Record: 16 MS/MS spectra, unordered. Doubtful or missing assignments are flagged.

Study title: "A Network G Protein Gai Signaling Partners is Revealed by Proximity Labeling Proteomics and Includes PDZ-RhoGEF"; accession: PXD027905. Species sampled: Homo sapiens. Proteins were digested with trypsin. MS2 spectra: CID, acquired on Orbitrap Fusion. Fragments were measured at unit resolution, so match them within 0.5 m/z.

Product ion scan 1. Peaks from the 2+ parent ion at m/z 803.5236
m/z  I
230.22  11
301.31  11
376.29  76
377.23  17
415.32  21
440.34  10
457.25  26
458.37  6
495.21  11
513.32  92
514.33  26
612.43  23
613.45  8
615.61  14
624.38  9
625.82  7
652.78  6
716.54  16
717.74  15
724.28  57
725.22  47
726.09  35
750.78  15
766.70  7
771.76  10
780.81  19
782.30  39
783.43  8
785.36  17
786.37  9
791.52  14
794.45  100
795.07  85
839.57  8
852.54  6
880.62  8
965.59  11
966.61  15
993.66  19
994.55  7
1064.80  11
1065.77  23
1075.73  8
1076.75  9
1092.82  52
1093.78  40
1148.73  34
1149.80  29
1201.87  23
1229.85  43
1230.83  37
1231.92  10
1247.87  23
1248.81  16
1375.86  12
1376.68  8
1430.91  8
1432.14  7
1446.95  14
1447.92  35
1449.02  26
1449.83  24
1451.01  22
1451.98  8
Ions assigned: y1 at 376.29, y2 at 513.32, y3 at 612.43, y5 at 839.57, y8 at 1148.73, y9^2+ at 652.78, b1 at 301.31, b2 at 457.25, b5 at 766.70, b6 at 880.62, b7 at 993.66, b8 at 1092.82, b9 at 1229.85, b9^2+ at 615.61, b2-NH3 at 440.34, b8-NH3 at 1075.73, a6 at 852.54, parent-H2O^2+ at 794.45, y1 13C at 377.23, b2 13C at 458.37, y2 13C at 514.33, y3 13C at 613.45, b7 13C at 994.55, b8 13C at 1093.78, y8 13C at 1149.80, b9 13C at 1230.83
Rank 1: (+229.16)-ARPVINIVHK(+229.16) isolated at M+1
Posterior probability: 99%

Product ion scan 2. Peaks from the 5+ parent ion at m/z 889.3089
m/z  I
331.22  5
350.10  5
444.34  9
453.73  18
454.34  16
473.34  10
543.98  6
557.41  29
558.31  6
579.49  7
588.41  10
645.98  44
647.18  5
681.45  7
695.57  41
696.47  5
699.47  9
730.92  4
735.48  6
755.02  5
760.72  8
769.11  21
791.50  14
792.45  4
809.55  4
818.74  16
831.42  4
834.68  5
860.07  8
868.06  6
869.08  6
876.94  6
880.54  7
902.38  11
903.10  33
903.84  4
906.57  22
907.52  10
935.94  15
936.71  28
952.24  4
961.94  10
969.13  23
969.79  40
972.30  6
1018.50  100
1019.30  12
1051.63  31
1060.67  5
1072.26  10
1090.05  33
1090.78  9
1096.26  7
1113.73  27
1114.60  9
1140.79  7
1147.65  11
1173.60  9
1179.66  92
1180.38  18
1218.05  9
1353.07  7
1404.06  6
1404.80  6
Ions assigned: y2 at 473.34, y4 at 699.47, y8^2+ at 735.48, y12^2+ at 961.94, y18^2+ at 1404.06, y20^3+ at 1018.50, y21^3+ at 1051.63, y22^3+ at 1090.05, y23^3+ at 1113.73, y25^3+ at 1179.66, y26^3+ at 1218.05, b1 at 331.22, b2 at 444.34, b3 at 557.41, b5 at 791.50, b6 at 906.57, b6^2+ at 453.73, b9^2+ at 588.41, b10^2+ at 645.98, b11^2+ at 695.57, b12^2+ at 769.11, b13^2+ at 818.74, y4-H2O at 681.45, b3 13C at 558.31, b5 13C at 792.45, b6 13C at 907.52
Rank 1: (+229.16)-TLLPHDPTADVFVTPAEEK(+229.16)PIEIQWVK(+229.16)PEPK(+229.16) isolated at M+1
Posterior probability: 95%

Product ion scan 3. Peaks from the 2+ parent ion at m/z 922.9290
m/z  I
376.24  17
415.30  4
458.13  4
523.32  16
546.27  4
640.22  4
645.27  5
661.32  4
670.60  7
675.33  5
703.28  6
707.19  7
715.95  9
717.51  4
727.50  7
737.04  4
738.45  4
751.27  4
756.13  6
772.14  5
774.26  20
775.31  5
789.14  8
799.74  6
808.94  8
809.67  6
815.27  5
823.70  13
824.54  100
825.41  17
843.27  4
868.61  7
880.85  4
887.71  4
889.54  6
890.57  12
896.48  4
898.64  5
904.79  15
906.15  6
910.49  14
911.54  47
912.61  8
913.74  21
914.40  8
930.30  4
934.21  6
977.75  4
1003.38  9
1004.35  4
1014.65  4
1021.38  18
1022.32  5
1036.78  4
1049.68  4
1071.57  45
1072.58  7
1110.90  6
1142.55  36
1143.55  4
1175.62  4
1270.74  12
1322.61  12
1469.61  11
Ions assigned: y1 at 376.24, y2 at 523.32, y4 at 727.50, y5 at 824.54, y6 at 911.54, y7 at 1071.57, y8 at 1142.55, y9 at 1270.74, y10^2+ at 715.95, y12^2+ at 808.94, b4 at 415.30, b6 at 703.28, b7 at 774.26, b8 at 934.21, b9 at 1021.38, b12 at 1322.61, b13 at 1469.61, b9-H2O at 1003.38, a6 at 675.33, parent-H2O^2+ at 913.74, b7 13C at 775.31, y5 13C at 825.41, y6 13C at 912.61, b9 13C at 1022.32, y7 13C at 1072.58, y8 13C at 1143.55
Rank 1: VEDAC(+57.02)QAC(+57.02)SPGFFK(+229.16)
Posterior probability: 99%

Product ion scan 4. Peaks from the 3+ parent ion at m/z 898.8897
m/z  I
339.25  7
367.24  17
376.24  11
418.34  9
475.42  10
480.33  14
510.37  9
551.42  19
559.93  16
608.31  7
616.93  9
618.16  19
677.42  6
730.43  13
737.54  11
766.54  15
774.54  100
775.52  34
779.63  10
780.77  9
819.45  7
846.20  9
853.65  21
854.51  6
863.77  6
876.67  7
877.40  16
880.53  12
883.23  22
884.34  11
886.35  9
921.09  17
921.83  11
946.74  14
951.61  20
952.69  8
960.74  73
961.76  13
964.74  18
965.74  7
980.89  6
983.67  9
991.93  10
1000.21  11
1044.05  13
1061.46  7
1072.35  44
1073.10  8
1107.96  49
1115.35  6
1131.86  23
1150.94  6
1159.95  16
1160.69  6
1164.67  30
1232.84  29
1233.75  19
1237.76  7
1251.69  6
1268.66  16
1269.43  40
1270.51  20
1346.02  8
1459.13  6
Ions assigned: y1 at 376.24, y2 at 475.42, y5 at 774.54, y6 at 1131.86, y7 at 1232.84, y7^2+ at 616.93, y8 at 1346.02, y9 at 1459.13, y10^2+ at 779.63, y13^2+ at 921.09, y14^2+ at 964.74, y16^2+ at 1044.05, y17^2+ at 1072.35, y18^2+ at 1107.96, y19^2+ at 1164.67, b1 at 367.24, b2 at 480.33, b3 at 551.42, b4 at 608.31, b6 at 766.54, b7 at 853.65, b15^2+ at 960.74, b19^2+ at 1159.95, y12-H2O^2+ at 863.77, b10-H2O^2+ at 559.93, b15-H2O^2+ at 951.61, b19-H2O^2+ at 1150.94, y15^2+ or b16-H2O^2+ at 1000.21, y5 13C at 775.52, b7 13C at 854.51, y7 13C at 1233.75
Rank 1: (+229.16)-HLAGSASPSVVLITK(+229.16)PTTVK(+229.16) isolated at M+1
Posterior probability: 99%

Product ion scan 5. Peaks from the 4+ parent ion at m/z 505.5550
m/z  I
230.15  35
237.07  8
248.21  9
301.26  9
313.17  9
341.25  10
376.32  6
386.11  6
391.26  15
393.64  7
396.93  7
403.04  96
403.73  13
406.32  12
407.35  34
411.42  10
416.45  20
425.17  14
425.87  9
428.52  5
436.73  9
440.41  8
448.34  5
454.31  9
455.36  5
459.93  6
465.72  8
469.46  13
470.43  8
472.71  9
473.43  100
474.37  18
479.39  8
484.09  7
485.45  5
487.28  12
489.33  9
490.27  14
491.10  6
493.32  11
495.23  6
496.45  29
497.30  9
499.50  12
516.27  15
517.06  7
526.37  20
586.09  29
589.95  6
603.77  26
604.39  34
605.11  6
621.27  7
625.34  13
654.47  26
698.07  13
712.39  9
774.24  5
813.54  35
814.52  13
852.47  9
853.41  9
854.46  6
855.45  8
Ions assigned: y1 at 376.32, y2 at 473.43, y6 at 813.54, y6^2+ at 407.35, y7^2+ at 586.09, y7^3+ at 391.26, y8^2+ at 654.47, y9^2+ at 698.07, b1 at 301.26, b3 at 526.37, b4 at 625.34, b5 at 712.39, b6^2+ at 425.17, b7^3+ at 403.04, b11^2+ at 774.24, b6-H2O^2+ at 416.45, y2 13C at 474.37, y6 13C at 814.52
Rank 1: (+229.16)-APQVSHK(+229.16)PGGEPK(+229.16)
Posterior probability: 99%

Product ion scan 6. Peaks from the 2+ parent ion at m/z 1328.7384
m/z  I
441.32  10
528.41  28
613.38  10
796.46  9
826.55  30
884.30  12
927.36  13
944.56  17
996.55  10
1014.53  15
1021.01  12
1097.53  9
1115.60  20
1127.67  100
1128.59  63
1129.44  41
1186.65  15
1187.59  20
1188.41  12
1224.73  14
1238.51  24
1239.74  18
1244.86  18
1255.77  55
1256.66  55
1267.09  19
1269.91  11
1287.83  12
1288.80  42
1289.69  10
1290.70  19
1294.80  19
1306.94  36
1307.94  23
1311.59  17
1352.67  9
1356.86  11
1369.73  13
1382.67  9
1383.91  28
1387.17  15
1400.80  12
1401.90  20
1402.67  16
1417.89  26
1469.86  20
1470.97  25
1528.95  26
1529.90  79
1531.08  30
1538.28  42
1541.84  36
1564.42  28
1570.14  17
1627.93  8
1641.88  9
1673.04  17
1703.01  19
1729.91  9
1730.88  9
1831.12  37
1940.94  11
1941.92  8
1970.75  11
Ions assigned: y8 at 944.56, y11 at 1256.66, y12 at 1369.73, y13 at 1470.97, y14 at 1541.84, y16 at 1729.91, y17 at 1831.12, b3 at 528.41, b6 at 826.55, b8 at 1014.53, b9 at 1115.60, b10 at 1186.65, b11 at 1287.83, b12 at 1400.80, b13 at 1528.95, y12-NH3 at 1352.67, b8-H2O at 996.55, b9-H2O at 1097.53, b12-NH3 at 1383.91, a4 at 613.38, b7 or y8-NH3 at 927.36, y16 13C at 1730.88
Rank 1: (+229.16)-GLQLGQTSTATIQPSQ(+0.98)QAQIVTR
Posterior probability: 25%
Other contenders: (+229.16)-GLQLGQTSTATIQPSQQ(+0.98)AQIVTR - 25%; (+229.16)-GLQLGQTSTATIQ(+0.98)PSQQAQIVTR - 20%; (+229.16)-GLQLGQTSTATIQPSQQAQ(+0.98)IVTR - 15%

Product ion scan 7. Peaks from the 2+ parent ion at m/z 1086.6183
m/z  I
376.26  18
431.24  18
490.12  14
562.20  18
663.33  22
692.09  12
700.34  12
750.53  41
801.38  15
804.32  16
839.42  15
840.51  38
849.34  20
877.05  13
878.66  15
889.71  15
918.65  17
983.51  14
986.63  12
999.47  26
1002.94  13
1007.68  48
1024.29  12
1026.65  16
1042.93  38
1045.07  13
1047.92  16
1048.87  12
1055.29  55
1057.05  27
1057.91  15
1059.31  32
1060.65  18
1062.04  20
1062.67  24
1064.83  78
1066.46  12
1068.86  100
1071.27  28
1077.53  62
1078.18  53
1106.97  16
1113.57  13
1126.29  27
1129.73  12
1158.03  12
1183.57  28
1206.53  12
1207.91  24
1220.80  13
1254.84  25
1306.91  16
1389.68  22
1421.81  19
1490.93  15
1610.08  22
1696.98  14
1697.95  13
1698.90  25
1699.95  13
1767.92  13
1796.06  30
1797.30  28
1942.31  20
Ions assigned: y1 at 376.26, y3 at 562.20, y4 at 663.33, y5 at 750.53, y6 at 878.66, y9 at 1183.57, y10 at 1254.84, y14 at 1698.90, b11 at 1421.81, b13 at 1610.08, b14 at 1696.98, b15 at 1796.06, y7-H2O at 1007.68, b4-NH3 at 700.34, b9-NH3 at 1129.73, b12-H2O at 1490.93, b5-NH3 or y13^2+ at 801.38, a6 or b15-H2O^2+ at 889.71, parent-H2O^2+ at 1077.53, b14 13C at 1697.95, y14 13C at 1699.95
Rank 1: (+229.16)-SRPFTVAASFQSTSVK(+229.16) isolated at M+1
Posterior probability: 99%

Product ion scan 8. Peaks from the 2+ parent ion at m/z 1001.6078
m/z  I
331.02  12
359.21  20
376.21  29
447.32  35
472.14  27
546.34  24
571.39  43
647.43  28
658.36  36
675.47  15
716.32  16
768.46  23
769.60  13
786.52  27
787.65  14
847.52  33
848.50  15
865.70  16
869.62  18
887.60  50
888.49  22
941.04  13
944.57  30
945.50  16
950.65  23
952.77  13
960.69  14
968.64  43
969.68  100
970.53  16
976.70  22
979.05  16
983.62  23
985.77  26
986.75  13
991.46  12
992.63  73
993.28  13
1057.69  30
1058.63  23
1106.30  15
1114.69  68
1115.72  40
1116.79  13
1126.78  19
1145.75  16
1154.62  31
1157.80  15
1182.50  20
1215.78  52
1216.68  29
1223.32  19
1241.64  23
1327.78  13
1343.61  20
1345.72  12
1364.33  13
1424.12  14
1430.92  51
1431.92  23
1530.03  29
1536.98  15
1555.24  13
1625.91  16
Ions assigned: y1 at 376.21, y2 at 447.32, y3 at 546.34, y4 at 647.43, y6 at 847.52, y7 at 960.69, y8 at 1057.69, y9 at 1114.69, y10 at 1215.78, y12 at 1430.92, y13 at 1530.03, b1 at 359.21, b3 at 571.39, b4 at 658.36, b5 at 786.52, b6 at 887.60, b7 at 944.57, b9 at 1154.62, b10 at 1241.64, b14 at 1625.91, b5-H2O at 768.46, b13-H2O at 1536.98, b5-H2O 13C at 769.60, b5 13C at 787.65, y6 13C at 848.50, b6 13C at 888.49, b7 13C at 945.50, y8 13C at 1058.63, y9 13C at 1115.72, y10 13C at 1216.68, y12 13C at 1431.92
Rank 1: (+229.16)-EIVSQTGPISLTVAK(+229.16) isolated at M+1
Posterior probability: 99%

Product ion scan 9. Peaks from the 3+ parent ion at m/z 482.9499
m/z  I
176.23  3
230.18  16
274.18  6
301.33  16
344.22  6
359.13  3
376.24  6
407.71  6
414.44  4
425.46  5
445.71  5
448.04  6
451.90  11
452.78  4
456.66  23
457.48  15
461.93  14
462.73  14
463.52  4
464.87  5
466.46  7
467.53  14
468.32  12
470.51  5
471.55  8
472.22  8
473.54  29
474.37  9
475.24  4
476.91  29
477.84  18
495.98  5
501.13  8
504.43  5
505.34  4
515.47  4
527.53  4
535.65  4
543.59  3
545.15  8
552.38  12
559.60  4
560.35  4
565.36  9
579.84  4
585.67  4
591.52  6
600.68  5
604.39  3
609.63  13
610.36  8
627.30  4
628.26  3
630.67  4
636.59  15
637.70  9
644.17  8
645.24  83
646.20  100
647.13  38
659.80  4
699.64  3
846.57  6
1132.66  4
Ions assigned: y2 at 473.54, y4 at 645.24, y8^2+ at 552.38, b3 at 585.67, b6^2+ at 451.90, parent-H2O^3+ at 476.91, y2 13C at 474.37
Rank 1: (+229.16)-LNQESTAPK(+229.16) isolated at M+1
Posterior probability: 60%

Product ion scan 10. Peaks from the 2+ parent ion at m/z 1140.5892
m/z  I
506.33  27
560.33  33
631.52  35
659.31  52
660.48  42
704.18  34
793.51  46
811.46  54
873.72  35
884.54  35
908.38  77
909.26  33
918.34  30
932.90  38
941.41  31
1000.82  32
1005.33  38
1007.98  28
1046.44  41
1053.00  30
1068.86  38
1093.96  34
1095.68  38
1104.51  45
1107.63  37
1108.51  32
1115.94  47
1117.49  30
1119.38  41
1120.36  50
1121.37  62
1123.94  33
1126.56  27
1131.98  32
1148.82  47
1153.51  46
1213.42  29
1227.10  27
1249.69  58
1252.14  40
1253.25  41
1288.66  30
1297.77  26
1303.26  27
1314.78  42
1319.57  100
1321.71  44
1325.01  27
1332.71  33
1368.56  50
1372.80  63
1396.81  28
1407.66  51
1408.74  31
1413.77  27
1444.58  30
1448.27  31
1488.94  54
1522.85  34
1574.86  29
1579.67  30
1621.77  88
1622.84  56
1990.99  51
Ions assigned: y6 at 793.51, y7 at 908.38, y10 at 1249.69, y11 at 1396.81, y13 at 1621.77, y13^2+ at 811.46, b3 at 560.33, b4 at 659.31, b6 at 884.54, b10 at 1372.80, b15 at 1990.99, b8-H2O at 1126.56, y7 13C at 909.26, y13 13C at 1622.84
Rank 1: (+229.16)-TTQVPQFILDDFIQN(+0.98)DR
Posterior probability: 70%
Other contenders: (+229.16)-TTQVPQFILDDFIQ(+0.98)NDR - 5%

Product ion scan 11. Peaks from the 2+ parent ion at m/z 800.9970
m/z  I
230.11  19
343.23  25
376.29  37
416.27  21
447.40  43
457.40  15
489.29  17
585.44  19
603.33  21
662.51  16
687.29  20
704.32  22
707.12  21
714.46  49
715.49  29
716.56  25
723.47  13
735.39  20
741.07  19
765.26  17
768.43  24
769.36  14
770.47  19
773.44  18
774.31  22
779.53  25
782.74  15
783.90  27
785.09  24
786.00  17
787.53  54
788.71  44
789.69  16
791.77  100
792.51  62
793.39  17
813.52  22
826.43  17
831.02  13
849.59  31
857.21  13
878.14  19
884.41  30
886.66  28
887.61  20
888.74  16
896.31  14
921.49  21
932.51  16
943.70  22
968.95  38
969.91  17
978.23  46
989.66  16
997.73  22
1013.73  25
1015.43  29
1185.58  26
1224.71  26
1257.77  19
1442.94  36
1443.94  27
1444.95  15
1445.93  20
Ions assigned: y1 at 376.29, y2 at 489.29, y3 at 603.33, y5 at 787.53, y6 at 886.66, y7 at 1015.43, y9 at 1257.77, b1 at 343.23, b2 at 457.40, b4 at 714.46, b5 at 813.52, b6 at 884.41, b7 at 997.73, b9 at 1224.71, y5-NH3 at 770.47, b3 or y3-H2O at 585.44, parent-H2O^2+ at 791.77, b4 13C at 715.49, y6 13C at 887.61
Rank 1: (+229.16)-LNQEVALNLK(+229.16) isolated at M+1
Posterior probability: 99%

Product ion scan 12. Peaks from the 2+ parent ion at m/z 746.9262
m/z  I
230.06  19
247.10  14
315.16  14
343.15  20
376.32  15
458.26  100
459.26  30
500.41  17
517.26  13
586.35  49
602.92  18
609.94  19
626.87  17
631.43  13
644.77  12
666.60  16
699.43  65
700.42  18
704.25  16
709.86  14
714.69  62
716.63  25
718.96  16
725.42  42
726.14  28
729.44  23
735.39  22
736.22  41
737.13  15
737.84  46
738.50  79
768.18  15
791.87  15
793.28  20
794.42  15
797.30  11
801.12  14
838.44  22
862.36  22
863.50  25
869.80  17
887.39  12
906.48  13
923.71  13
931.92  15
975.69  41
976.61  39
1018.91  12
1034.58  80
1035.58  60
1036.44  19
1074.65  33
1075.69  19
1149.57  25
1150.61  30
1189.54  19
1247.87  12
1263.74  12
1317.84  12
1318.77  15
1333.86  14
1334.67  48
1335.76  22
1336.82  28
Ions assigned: y4 at 517.26, y7 at 906.48, y8 at 1034.58, y9 at 1149.57, b1 at 343.15, b2 at 458.26, b3 at 586.35, b4 at 699.43, b5 at 862.36, b6 at 975.69, b7 at 1074.65, b9 at 1317.84, parent-H2O^2+ at 737.84, b2 13C at 459.26, b4 13C at 700.42, y8 13C at 1035.58, b7 13C at 1075.69
Rank 1: (+229.16)-LDQIYLVNER isolated at M+1
Posterior probability: 99%

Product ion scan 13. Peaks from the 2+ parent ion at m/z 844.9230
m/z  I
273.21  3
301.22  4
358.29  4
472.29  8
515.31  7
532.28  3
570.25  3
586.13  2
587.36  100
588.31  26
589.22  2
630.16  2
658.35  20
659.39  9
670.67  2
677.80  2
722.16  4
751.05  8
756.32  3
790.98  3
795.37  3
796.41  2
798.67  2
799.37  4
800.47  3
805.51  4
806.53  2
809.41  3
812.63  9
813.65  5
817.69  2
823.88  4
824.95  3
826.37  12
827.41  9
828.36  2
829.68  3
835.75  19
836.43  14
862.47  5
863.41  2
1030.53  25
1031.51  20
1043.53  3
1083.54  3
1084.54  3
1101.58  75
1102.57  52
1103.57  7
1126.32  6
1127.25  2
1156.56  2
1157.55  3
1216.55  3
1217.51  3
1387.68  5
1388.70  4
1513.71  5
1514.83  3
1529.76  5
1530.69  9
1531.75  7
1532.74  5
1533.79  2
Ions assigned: y5 at 532.28, y7 at 805.51, y8 at 862.47, y10 at 1030.53, y11 at 1101.58, y12 at 1216.55, y14 at 1387.68, b1 at 301.22, b2 at 358.29, b3 at 472.29, b4 at 587.36, b5 at 658.35, b7 at 826.37, b9 at 1043.53, b10 at 1156.56, b14 at 1513.71, y5-NH3 at 515.31, y11-H2O at 1083.54, b4-NH3 at 570.25, b7-NH3 at 809.41, a1 at 273.21, parent-H2O^2+ at 835.75, b4 13C at 588.31, b5 13C at 659.39, y7 13C at 806.53, y8 13C at 863.41, y10 13C at 1031.51, y11 13C at 1102.57, y12 13C at 1217.51, y14 13C at 1388.70, b14 13C at 1514.83
Rank 1: (+229.16)-AGNDAPAGC(+57.02)LSQAAR isolated at M+1
Posterior probability: 99%

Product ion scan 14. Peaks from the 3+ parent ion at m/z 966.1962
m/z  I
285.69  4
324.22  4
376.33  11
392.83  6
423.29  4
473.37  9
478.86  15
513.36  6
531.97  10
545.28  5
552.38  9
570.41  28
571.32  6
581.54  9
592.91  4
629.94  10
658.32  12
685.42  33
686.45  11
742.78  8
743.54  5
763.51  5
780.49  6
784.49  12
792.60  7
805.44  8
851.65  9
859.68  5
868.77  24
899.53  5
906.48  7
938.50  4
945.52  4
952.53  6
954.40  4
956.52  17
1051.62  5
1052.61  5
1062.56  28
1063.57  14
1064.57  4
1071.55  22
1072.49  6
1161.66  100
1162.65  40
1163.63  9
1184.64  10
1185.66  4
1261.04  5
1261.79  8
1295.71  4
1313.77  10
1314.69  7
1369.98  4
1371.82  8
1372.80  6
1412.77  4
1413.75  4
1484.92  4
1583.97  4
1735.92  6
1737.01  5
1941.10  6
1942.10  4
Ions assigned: y1 at 376.33, y2 at 513.36, y3 at 570.41, y3^2+ at 285.69, y4 at 685.42, y5 at 784.49, y5^2+ at 392.83, y6 at 899.53, y7 at 956.52, y7^2+ at 478.86, y8 at 1071.55, y9 at 1184.64, y9^2+ at 592.91, y10 at 1313.77, y11 at 1412.77, y12^2+ at 763.51, y14 at 1735.92, y14^2+ at 868.77, b3 at 545.28, b4 at 658.32, b5 at 805.44, b6 at 906.48, b8 at 1062.56, b8^2+ at 531.97, b9 at 1161.66, b9^2+ at 581.54, b10^2+ at 629.94, b11 at 1371.82, b12 at 1484.92, b13 at 1583.97, b13^2+ at 792.60, b16 at 1941.10, b22^2+ at 1261.04, y3-H2O at 552.38, y7-H2O at 938.50, y10-H2O at 1295.71, y14-H2O^2+ at 859.68, b7-H2O at 945.52, y3 13C at 571.32, b8 13C at 1063.57, y8 13C at 1072.49, b9 13C at 1162.65, y9 13C at 1185.66, y10 13C at 1314.69, b11 13C at 1372.80, y11 13C at 1413.75, y14 13C at 1737.01, b16 13C at 1942.10
Rank 1: (+229.16)-GEELFTGVVPILVELDGDVN(+0.98)GHK(+229.16)
Posterior probability: 98%

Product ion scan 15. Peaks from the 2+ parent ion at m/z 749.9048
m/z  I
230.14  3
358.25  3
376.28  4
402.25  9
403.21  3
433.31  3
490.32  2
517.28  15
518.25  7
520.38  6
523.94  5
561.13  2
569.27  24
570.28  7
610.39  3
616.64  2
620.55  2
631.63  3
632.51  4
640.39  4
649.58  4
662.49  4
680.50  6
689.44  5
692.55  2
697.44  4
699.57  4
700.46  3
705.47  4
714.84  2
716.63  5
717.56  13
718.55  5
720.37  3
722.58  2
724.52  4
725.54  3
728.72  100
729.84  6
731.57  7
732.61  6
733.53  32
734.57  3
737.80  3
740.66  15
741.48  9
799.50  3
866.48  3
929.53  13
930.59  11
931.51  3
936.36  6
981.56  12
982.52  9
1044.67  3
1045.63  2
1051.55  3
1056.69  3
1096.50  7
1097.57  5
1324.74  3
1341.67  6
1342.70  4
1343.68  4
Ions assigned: y3 at 402.25, y4 at 517.28, y8 at 929.53, y9 at 1044.67, b3 at 569.27, b4 at 640.39, b6 at 866.48, b7 at 981.56, b8 at 1096.50, parent-H2O^2+ at 740.66, y3 13C at 403.21, b3 13C at 570.28, b7 13C at 982.52, y9 13C at 1045.63, b8 13C at 1097.57
Rank 1: (+229.16)-SHDAIIDDLNR isolated at M+1
Posterior probability: 90%

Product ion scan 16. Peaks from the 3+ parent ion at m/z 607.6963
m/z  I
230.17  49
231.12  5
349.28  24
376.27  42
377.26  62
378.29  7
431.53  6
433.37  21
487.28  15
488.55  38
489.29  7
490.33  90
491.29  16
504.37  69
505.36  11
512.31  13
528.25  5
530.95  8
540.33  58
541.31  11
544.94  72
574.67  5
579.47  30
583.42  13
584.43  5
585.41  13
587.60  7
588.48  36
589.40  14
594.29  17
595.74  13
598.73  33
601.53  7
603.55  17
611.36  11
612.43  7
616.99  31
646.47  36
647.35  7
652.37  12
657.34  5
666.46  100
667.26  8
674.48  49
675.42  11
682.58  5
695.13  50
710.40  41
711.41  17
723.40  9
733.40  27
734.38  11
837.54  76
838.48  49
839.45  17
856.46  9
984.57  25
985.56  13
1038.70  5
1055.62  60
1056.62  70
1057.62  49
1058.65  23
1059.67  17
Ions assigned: y1 at 376.27, y2 at 433.37, y3 at 490.33, y5 at 646.47, y6 at 733.40, b3 at 594.29, b6^2+ at 431.53, b7^2+ at 488.55, b8^2+ at 544.94, b9^2+ at 588.48, b10^2+ at 616.99, b11^2+ at 666.46, b12^2+ at 695.13, b13^2+ at 723.40, y9-H2O^2+ at 528.25, b9-H2O^2+ at 579.47, b11-H2O^2+ at 657.34, y3 13C at 491.29, y5 13C at 647.35, y6 13C at 734.38
Rank 1: (+229.16)-VH(+57.02)APGLNLSGVGGK(+229.16)
Posterior probability: 70%